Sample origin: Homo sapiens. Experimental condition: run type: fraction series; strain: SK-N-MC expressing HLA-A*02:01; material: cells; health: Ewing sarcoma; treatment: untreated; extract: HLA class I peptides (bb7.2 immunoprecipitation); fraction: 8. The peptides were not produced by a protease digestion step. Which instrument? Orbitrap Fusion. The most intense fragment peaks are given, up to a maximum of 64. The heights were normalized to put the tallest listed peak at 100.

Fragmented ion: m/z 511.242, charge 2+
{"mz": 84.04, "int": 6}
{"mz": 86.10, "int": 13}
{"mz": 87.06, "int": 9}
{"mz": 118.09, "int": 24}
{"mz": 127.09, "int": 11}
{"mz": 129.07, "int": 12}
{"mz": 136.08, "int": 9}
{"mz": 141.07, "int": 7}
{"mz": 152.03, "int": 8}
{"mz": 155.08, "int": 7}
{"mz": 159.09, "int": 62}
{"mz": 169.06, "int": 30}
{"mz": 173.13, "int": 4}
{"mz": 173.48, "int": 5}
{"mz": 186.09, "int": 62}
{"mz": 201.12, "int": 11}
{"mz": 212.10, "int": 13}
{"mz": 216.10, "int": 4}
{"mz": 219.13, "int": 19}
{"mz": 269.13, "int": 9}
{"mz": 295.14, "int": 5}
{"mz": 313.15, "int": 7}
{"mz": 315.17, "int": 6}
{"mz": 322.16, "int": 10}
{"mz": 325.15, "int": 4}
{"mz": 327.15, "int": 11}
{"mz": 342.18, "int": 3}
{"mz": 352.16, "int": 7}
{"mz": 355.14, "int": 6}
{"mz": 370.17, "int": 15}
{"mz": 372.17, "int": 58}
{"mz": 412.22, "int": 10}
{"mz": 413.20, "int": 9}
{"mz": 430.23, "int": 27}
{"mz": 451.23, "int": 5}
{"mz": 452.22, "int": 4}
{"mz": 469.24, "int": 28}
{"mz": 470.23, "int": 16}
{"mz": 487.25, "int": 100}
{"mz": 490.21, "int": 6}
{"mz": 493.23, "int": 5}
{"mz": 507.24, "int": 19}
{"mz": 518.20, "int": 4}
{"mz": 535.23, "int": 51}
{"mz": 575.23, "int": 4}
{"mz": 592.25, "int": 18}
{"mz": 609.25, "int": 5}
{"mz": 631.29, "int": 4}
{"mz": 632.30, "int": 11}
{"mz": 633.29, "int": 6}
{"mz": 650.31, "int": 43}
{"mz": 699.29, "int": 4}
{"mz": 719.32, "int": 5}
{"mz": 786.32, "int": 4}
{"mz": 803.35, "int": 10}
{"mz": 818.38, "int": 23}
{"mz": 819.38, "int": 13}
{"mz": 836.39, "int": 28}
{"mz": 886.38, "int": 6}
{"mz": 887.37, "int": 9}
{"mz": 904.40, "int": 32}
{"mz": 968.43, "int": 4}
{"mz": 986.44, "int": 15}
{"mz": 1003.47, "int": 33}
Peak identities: 118.09 = y1; 219.13 = y2; 430.23 = y4; 487.25 = y5; 650.31 = y6; 836.39 = y7; 186.09 = b2; 372.17 = b3; 535.23 = b4; 592.25 = b5; 803.35 = b7; 904.40 = b8; 201.12 = y2-18; 315.17 = y3-18; 412.22 = y4-18; 413.20 = y4-17; 469.24 = y5-18; 470.23 = y5-17; 632.30 = y6-18; 633.29 = y6-17; 818.38 = y7-18; 819.38 = y7-17; 169.06 = b2-17; 355.14 = b3-17; 518.20 = b4-17; 575.23 = b5-17; 786.32 = b7-17; 886.38 = b8-18; 887.37 = b8-17; 507.24 = a4; 127.09 = int(GP-28); 155.08 = int(GP); 212.10 = int(PN); 216.10 = int(NT); 269.13 = int(GPN); 295.14 = int(PNT-18); 313.15 = int(PNT); 370.17 = int(GPNT); 84.04 = immonium Q-17; 87.06 = immonium N; 136.08 = immonium Y; 159.09 = immonium W
Top hit: GQWYGPNTV (99%)
Formula: C47H64N12O14
Share of listed intensity explained: 83%
Bonds covered: 6 of 8
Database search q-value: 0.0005
Observed mass: 1020.469 Da
Residues whose order the peaks leave open: G1-Q2, P6-N7